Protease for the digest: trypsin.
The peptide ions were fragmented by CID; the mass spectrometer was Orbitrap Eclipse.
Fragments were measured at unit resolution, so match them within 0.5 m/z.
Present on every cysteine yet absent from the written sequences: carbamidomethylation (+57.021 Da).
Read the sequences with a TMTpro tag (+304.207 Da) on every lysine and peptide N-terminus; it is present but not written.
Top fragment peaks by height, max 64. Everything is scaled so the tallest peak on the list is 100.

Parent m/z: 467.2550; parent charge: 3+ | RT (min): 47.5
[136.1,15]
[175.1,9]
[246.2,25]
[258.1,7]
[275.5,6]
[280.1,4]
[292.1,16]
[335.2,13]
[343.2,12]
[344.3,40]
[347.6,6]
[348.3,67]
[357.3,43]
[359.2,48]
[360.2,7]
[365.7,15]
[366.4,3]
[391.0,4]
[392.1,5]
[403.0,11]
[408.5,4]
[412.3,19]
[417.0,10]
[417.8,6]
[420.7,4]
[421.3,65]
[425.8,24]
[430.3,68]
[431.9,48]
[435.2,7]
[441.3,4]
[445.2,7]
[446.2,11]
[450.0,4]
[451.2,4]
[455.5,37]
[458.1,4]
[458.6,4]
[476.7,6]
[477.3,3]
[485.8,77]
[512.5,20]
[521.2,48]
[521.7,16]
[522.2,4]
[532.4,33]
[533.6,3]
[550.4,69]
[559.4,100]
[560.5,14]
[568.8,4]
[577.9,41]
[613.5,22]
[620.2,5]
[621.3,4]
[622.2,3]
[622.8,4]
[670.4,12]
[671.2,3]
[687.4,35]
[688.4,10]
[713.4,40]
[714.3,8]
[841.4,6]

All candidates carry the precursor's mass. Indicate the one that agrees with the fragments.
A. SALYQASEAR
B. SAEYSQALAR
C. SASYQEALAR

Candidate C, SASYQEALAR. b and y ions that find a matching peak: 5 for A, 6 for B and 13 for C.

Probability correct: 0.99
Labelled peaks: 136.1 (imm(Y)); 175.1 (y1); 246.2 (y2); 280.1 (y5(2+)); 335.2 (y6-H2O(2+)); 344.3 (y6(2+)); 359.2 (y3); 360.2 (y3 iso1); 412.3 (y4-H2O or b5-H2O(2+)); 421.3 (b5(2+)); 425.8 (y7(2+)); 430.3 (y4); 445.2 (b2-H2O); 485.8 (b6(2+)); 512.5 (b7-H2O(2+)); 521.2 (b7(2+)); 532.4 (b3-H2O); 550.4 (b3); 559.4 (y5); 560.5 (y5 iso1); 568.8 (b8-H2O(2+)); 577.9 (b8(2+)); 613.5 (b9(2+)); 670.4 (y6-NH3); 671.2 (y6-NH3 iso1); 687.4 (y6); 688.4 (y6 iso1); 713.4 (b4); 714.3 (b4 iso1); 841.4 (b5)